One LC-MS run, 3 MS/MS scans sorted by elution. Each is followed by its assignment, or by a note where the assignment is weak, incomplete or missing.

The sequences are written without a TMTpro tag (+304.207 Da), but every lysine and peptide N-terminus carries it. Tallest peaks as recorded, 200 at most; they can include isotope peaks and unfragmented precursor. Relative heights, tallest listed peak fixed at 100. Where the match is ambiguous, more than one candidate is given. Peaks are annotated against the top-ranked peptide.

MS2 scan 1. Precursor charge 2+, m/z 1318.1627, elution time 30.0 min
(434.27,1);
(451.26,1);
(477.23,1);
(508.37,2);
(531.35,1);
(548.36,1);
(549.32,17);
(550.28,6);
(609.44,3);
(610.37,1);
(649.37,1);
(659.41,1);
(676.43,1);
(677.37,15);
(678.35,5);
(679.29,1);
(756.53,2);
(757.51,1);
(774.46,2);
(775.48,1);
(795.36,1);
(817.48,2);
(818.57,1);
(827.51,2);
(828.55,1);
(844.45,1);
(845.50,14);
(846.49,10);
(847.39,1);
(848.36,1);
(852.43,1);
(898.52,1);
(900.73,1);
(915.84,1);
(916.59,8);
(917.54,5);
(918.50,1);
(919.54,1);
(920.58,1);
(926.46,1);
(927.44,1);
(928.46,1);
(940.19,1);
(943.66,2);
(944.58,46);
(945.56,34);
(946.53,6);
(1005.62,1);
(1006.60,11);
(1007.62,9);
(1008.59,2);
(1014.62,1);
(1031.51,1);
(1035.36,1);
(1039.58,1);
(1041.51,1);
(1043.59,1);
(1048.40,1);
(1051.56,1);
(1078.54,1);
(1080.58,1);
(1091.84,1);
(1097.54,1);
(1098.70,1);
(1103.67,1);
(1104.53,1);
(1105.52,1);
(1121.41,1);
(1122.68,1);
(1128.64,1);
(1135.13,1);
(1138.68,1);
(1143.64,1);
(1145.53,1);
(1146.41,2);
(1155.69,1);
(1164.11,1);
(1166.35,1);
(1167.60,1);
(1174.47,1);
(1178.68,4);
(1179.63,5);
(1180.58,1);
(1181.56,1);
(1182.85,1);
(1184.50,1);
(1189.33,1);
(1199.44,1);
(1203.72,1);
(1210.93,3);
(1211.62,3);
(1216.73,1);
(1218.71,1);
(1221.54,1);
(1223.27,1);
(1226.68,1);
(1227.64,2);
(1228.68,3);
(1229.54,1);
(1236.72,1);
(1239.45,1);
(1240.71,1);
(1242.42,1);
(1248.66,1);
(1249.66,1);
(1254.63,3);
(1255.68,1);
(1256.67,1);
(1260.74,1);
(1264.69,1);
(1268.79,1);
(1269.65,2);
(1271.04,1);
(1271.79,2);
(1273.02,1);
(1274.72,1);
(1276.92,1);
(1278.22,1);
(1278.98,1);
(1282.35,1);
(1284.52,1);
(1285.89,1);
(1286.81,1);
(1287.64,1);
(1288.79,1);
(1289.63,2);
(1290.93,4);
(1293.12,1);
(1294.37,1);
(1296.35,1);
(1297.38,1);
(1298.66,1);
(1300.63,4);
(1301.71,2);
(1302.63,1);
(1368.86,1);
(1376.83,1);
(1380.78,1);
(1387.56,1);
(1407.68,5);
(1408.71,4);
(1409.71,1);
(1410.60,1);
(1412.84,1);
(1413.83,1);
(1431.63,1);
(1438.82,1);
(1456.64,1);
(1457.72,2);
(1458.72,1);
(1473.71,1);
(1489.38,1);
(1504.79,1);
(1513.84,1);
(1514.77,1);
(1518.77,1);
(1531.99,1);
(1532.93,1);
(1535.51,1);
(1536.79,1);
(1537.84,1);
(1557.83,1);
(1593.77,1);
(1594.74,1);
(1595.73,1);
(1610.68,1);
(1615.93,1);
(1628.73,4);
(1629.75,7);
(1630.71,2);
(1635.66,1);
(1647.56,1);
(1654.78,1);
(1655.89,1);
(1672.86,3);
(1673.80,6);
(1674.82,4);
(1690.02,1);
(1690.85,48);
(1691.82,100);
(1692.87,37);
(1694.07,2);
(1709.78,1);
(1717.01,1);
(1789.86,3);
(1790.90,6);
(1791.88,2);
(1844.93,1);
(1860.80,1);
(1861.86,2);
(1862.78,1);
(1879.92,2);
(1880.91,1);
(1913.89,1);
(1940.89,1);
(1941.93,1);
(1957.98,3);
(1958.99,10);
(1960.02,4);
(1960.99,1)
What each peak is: y(13) 1691.82, b(6) 944.58, y(13) M+1 1692.87, b(6) M+1 945.56, b(2) 549.32, b(3) 677.37, b(5) 845.50, y(6) 1006.60, y(16) 1958.99, a(6) 916.59, b(13) 1629.75, y(14) 1790.90, b(2) M+1 550.28, y(13)-18 1673.80, b(3) M+1 678.35, y(16) M+1 1960.02, a(10) 1300.63, y(8) 1178.68, y(3) 609.44, b(11) 1457.72, a(5) 817.48, b(4) 774.46, b(9) 1227.64, b(13) M+1 1630.71, b(15) 1879.92, y(14) M+1 1791.88, b(11) M+1 1458.72, y(3) M+1 610.37, b(15) M+1 1880.91, b(4) M+1 775.48
Interpretation: EDQPAVPGETQ(deam)GDSYFTGK
Confidence in the match: 0.75
Lower-ranked matches: EDQPAVPGETQGDSYFTGK selected as M+1 (0.15)
The extra dalton could be deamidation or an isotope peak.
From protein: WD repeat-containing protein 3 (WDR3, Q9UNX4)
Protein positions: 730-748
Observed mass: 2634.311 Da

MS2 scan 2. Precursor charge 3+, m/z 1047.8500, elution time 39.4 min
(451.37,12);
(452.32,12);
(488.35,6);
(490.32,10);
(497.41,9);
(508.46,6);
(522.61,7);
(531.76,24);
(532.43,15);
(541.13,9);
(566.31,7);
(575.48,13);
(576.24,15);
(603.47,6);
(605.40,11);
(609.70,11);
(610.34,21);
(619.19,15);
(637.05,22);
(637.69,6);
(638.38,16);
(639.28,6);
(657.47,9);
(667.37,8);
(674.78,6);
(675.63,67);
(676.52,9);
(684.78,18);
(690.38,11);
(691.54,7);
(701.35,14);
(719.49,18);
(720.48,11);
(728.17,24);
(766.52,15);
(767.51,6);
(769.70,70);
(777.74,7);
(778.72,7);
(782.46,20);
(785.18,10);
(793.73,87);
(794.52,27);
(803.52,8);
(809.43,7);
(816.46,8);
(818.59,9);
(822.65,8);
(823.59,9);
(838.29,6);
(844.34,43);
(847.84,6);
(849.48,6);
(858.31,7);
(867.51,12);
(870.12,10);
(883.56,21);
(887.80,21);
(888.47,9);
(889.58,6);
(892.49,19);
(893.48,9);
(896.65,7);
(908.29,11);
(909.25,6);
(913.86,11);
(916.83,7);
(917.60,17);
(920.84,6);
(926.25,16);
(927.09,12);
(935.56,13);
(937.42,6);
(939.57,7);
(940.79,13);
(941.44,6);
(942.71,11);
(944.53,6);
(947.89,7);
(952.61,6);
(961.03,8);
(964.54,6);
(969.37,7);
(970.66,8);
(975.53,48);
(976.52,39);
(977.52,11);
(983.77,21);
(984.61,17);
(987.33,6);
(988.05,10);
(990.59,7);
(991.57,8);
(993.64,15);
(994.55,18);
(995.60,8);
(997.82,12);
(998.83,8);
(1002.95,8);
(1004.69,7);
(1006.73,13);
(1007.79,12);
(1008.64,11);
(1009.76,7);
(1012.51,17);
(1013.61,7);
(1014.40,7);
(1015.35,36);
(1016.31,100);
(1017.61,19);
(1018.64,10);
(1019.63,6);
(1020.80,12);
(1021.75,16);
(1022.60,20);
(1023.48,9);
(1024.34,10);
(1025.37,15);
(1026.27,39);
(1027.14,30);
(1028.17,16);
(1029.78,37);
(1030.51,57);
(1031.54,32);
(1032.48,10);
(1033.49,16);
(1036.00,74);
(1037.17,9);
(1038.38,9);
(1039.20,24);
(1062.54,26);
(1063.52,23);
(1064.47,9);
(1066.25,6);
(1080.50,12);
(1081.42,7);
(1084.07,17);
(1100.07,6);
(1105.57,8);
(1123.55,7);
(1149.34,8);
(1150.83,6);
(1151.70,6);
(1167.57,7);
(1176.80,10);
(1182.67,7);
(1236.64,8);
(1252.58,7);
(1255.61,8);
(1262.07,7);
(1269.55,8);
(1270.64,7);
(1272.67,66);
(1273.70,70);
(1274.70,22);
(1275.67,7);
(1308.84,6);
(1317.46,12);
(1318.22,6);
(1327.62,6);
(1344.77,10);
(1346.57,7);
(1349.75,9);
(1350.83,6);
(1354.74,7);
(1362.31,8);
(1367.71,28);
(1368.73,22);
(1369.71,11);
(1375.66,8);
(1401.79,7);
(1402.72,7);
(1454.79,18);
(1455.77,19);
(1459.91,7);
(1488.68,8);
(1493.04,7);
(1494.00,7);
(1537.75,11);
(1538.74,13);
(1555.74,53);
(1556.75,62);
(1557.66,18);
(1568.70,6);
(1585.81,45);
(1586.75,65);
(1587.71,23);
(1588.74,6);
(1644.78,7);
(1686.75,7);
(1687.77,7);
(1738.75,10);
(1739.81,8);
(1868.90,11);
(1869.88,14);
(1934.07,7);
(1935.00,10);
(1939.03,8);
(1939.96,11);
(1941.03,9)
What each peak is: y(15)^2 793.73, y(12) 1272.67, b(13) M+1 1556.75, b(13) 1555.74, y(9) 975.53, y(15) 1585.81, y(16)^2 844.34, b(11) 1367.71, y(10) 1062.54, y(12)^2 637.05, b(11) M+1 1368.73, b(17)^2 983.77, b(6) 892.49, b(12) M+1 1455.77, b(12) 1454.79, b(7) 993.64, y(13)^2 701.35, b(13)-17 1538.74, b(8) 1080.50, y(6) 690.38, b(16) 1868.90, b(3) 605.40, b(13)-18 1537.75, y(4) 490.32, b(6) M+1 893.48, b(11)-18 1349.75, b(10)-18 1236.64, y(12)-17 1255.61, b(5)-18 803.52, y(14) 1488.68, b(21)^2 1182.67, b(8) M+1 1081.42, y(16) 1686.75, y(13) M+1 1402.72, b(9) 1167.57, b(25)^2 1354.74, y(16) M+1 1687.77, y(13) 1401.79, y(5) 603.47, b(11)-18 M+1 1350.83
Interpretation: NSVDTATSSSLSTPSEPLSPTSSLGEER selected as M+1
Confidence in the match: 0.80
Lower-ranked matches: N(deam)SVDTATSSSLSTPSEPLSPTSSLGEER (0.20)
The extra dalton could be deamidation or an isotope peak.
From protein: Glycogen [starch] synthase, muscle (GYS1, P13807)
Protein positions: 709-736
Observed mass: 3140.528 Da (M+1 peak)

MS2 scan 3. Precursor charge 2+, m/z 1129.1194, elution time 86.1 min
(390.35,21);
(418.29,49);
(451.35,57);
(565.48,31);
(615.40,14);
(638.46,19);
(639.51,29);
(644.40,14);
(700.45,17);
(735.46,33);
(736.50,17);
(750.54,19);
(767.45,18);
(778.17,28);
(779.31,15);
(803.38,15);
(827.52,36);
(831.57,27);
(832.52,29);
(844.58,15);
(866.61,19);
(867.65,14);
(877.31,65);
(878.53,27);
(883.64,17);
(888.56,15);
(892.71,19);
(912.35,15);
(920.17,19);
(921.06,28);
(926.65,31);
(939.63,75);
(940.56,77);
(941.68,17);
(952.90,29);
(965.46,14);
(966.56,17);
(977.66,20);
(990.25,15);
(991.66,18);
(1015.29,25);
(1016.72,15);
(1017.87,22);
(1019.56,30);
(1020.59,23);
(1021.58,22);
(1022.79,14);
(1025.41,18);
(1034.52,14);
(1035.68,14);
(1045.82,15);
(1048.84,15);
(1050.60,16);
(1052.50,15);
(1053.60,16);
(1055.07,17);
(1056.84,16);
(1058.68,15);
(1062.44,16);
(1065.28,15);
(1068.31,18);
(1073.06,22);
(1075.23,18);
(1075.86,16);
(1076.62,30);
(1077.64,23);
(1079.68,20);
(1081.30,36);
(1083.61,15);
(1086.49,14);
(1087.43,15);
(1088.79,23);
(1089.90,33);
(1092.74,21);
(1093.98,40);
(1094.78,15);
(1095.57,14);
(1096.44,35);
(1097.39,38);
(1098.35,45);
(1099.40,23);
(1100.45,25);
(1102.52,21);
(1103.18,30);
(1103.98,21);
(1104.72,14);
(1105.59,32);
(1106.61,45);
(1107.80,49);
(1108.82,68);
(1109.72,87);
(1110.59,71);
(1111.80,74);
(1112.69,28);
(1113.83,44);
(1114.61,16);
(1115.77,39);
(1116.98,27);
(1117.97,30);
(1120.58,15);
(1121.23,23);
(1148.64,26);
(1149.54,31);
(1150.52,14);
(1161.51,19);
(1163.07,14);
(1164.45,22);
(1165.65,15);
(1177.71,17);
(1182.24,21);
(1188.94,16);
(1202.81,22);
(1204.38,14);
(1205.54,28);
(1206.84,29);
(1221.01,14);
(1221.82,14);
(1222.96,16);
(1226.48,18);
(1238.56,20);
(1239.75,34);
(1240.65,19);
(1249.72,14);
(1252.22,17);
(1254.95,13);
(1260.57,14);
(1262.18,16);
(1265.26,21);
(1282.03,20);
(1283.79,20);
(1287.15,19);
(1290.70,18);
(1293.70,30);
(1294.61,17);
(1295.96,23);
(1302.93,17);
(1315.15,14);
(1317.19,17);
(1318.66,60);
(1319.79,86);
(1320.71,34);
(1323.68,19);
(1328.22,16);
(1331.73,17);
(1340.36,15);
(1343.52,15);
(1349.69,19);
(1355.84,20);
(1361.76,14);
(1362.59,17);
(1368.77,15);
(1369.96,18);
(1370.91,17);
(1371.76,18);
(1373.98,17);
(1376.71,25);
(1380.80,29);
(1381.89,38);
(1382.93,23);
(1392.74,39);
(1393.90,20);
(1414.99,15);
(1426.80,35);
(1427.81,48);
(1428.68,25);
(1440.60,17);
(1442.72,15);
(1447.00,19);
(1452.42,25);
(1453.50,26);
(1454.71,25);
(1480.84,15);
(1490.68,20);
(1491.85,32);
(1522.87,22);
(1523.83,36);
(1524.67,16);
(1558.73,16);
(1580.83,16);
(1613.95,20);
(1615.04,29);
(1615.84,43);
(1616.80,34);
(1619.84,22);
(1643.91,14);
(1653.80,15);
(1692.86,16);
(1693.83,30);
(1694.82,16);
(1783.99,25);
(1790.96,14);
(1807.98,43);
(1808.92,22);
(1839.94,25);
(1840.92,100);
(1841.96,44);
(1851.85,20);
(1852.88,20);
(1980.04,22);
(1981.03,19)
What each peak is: y(8) 1109.72, y(6) 939.63, y(8) M+1 1110.59, b(11) 1318.66, y(1) 451.35, b(1) 418.29, y(11) 1426.80, y(4) 735.46, y(2) 565.48, b(8) 1019.56, b(10) 1205.54, b(6) 831.57, b(9) 1148.64, y(16) 1839.94, b(8) M+1 1020.59, b(13) 1522.87, a(1) 390.35, b(5) 700.45, y(4) M+1 736.50, b(15) 1692.86, b(7) 888.56, a(4) 615.40
Interpretation: IGPAGMGMEGIGFGINK
Confidence in the match: 0.90
PTMs: only the fixed ones
Theoretical neutral mass: 2256.2256 Da
Error: -0.6 ppm
From protein: Heterogeneous nuclear ribonucleoprotein M (HNRNPM, P52272)
Protein positions: 329-345
Observed mass: 2256.224 Da
Cleavage: one end was not made by the enzyme

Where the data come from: The sample comes from Homo sapiens. Conditions of this sample: strain: HEK293T; material: cultured cells; extract: AHA-labelled newly synthesized proteins, streptavidin enrichment. Digest: trypsin. Recorded with CID fragmentation (instrument: Orbitrap Fusion Lumos). Fragment tolerance: 0.5 m/z.